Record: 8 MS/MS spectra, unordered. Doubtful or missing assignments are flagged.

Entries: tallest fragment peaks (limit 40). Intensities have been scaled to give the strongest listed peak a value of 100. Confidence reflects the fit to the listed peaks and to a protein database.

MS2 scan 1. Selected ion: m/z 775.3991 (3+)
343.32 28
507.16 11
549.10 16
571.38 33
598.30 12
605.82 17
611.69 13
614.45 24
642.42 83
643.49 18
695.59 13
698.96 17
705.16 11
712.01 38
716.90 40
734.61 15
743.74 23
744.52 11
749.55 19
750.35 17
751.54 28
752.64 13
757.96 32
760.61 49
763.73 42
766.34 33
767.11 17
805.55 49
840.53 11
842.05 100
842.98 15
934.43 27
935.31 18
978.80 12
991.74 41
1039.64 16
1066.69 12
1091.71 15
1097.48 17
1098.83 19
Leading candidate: SINKADTLIDGVYQ[Deamidated]YPTTPAR, 0.90
Theoretical neutral mass: 2323.1696 Da
Mass error: +2.5 ppm
Cleavages seen: 5 of 20
Taxon: Serendipita vermifera
Residues the ladder does not order: S1-V12, P16-T18, P19-R21
Explained peaks:
  343.32 y3
  642.42 y6
  805.55 y7
  934.43 y8
  1097.48 y9
  614.45 b12^2
  760.61 b14^2
  842.05 b15^2
  991.74 b18^2
  751.54 b14-H2O^2
  1066.69 b20-H2O^2
  643.49 y6 iso1
  935.31 y8 iso1

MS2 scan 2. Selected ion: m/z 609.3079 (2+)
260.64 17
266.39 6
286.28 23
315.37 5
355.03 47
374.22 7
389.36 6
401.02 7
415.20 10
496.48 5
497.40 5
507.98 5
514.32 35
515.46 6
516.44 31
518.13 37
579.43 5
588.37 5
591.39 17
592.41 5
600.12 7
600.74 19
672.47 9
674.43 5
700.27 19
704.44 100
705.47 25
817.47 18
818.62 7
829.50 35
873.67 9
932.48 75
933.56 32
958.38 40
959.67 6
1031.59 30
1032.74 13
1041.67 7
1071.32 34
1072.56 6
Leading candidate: GQ[Deamidated]VDLWEQ[Deamidated]IK, 0.98
Theoretical neutral mass: 1216.5976 Da
Mass error: +3.0 ppm
Cleavages seen: 8 of 9
Taxon: Serendipita vermifera
Residues the ladder does not order: G1-Q2
Explained peaks:
  389.36 y3
  518.13 y4
  704.44 y5
  817.47 y6
  932.48 y7
  1031.59 y8
  516.44 y8^2
  286.28 b3
  514.32 b5
  700.27 b6
  829.50 b7
  958.38 b8
  1071.32 b9
  497.40 b5-NH3
  672.47 a6
  515.46 b5 iso1
  705.47 y5 iso1
  818.62 y6 iso1
  933.56 y7 iso1
  1032.74 y8 iso1

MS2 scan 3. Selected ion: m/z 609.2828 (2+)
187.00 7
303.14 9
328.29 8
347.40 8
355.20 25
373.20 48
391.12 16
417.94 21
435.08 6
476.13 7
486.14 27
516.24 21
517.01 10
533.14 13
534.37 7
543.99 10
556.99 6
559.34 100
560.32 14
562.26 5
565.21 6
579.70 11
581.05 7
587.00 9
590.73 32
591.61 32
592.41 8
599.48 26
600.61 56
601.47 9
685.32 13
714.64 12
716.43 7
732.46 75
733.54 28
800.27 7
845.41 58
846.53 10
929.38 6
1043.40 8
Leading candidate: DAWIQADQ[Deamidated]NR, 0.75 or DAWIQADQN[Deamidated]R, 0.20
Too few site-determining ions to place the modification firmly.
Taxon: Serendipita vermifera
Explained peaks, assuming the first:
  417.94 y3
  533.14 y4
  732.46 y6
  845.41 y7
  187.00 b2
  373.20 b3
  486.14 b4
  685.32 b6
  800.27 b7
  929.38 b8
  1043.40 b9
  355.20 b3-H2O
  516.24 y4-NH3 or y8^2
  600.61 parent-H2O^2
  733.54 y6 iso1
  846.53 y7 iso1

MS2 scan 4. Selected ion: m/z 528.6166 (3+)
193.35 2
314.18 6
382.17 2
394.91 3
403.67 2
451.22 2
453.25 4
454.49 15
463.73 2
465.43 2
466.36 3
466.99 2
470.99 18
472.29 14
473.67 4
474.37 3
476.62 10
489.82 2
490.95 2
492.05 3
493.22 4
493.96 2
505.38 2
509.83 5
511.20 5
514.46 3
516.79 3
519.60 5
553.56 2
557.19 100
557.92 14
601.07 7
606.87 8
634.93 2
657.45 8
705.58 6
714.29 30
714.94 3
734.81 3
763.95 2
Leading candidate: GVNTVPN[Deamidated]YVNPPRR, 0.85 or GVNTVPNYVN[Deamidated]PPRR, 0.05
Too few site-determining ions to place the modification firmly.
Theoretical neutral mass: 1582.8216 Da
Mass error: +4.0 ppm
Cleavages seen: 5 of 13
Taxon: Serendipita vermifera
Residues the ladder does not order: P6-R14
Explained peaks, assuming the first:
  557.19 y9^2
  606.87 y10^2
  657.45 y11^2
  714.29 y12^2
  476.62 y12^3
  763.95 y13^2
  314.18 y2-NH3
  453.25 b5-H2O

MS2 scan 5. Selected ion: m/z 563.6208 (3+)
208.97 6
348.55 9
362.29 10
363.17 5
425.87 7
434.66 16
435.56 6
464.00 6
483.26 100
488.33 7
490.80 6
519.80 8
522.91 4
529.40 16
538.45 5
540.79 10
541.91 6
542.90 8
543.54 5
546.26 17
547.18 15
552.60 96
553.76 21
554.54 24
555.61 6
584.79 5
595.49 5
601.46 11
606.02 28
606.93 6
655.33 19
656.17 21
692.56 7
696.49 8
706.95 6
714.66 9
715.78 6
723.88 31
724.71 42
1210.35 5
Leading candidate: NQHVNVQ[Deamidated]GDHASIIR, 0.80 or NQHVN[Deamidated]VQGDHASIIR, 0.15
Too few site-determining ions to place the modification firmly.
Taxon: Serendipita vermifera
Explained peaks, assuming the first:
  488.33 y4
  696.49 y6
  434.66 y8^2
  606.02 y11^2
  655.33 y12^2
  723.88 y13^2
  483.26 y13^3
  601.46 b11^2
  425.87 y8-H2O^2
  519.80 y14-H2O^3
  362.29 b3-H2O

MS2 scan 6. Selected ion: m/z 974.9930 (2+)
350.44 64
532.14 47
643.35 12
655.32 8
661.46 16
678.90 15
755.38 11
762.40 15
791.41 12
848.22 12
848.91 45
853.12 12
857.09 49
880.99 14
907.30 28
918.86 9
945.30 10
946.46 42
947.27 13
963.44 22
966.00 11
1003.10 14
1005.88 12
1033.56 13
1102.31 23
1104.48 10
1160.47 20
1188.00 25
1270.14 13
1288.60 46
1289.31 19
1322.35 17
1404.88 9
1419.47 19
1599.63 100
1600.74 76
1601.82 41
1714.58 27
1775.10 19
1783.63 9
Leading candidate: VHLPVDQ[Deamidated]GGVLATENQN[Deamidated]R, 0.40 or VHLPVDQ[Deamidated]GGVLATENQ[Deamidated]NR, 0.30 or VHLPVDQ[Deamidated]GGVLATEN[Deamidated]QNR, 0.10
Too few site-determining ions to place the modification firmly.
Explained peaks, assuming the first:
  532.14 y4
  946.46 y8
  1102.31 y10
  1288.60 y12
  1599.63 y15
  857.09 y16^2
  350.44 b3
  1775.10 b17
  791.41 y15-H2O^2
  643.35 b6-H2O or y5-H2O
  661.46 b6 or y5
  762.40 y6 or a7
  966.00 parent-H2O^2
  947.27 y8 iso1
  1600.74 y15 iso1

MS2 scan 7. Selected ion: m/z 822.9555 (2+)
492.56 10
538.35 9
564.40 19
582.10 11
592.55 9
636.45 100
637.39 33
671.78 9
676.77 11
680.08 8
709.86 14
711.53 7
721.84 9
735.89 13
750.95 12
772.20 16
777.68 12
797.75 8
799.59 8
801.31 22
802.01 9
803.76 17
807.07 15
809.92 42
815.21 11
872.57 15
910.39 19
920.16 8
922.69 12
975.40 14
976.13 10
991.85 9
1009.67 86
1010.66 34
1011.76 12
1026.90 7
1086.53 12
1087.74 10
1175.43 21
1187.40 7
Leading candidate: not identified

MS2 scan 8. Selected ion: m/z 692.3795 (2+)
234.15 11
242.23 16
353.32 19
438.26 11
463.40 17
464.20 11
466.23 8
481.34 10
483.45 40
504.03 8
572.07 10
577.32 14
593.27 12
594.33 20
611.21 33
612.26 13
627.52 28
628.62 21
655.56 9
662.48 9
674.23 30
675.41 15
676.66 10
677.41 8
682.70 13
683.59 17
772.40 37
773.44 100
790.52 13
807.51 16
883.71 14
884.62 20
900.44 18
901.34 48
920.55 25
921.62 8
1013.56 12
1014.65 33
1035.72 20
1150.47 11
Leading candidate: GALQIQPVLDN[Deamidated]SK, 0.99
Theoretical neutral mass: 1382.7405 Da
Mass error: +2.8 ppm
Cleavages seen: 8 of 12
Taxon: Serendipita vermifera
Residues the ladder does not order: G1-L3, P7-V8, S12-K13
Explained peaks:
  234.15 y2
  577.32 y5
  773.44 y7
  901.34 y8
  1014.65 y9
  572.07 y10^2
  242.23 b3
  483.45 b5
  611.21 b6
  807.51 b8
  920.55 b9
  1035.72 b10
  1150.47 b11
  353.32 b4-NH3
  466.23 b5-NH3
  593.27 b6-H2O
  594.33 b6-NH3
  790.52 b8-NH3
  683.59 parent-H2O^2
  612.26 b6 iso1
  921.62 b9 iso1

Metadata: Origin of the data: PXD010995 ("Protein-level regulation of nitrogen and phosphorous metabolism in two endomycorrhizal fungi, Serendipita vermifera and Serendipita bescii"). The sample originates from Serendipita vermifera MAFF 305830. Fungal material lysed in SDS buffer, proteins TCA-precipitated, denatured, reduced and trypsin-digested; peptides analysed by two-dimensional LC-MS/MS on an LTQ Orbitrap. The protein sample was treated with trypsin for digestion. Low-resolution MS/MS; allow 0.5 m/z on fragment masses.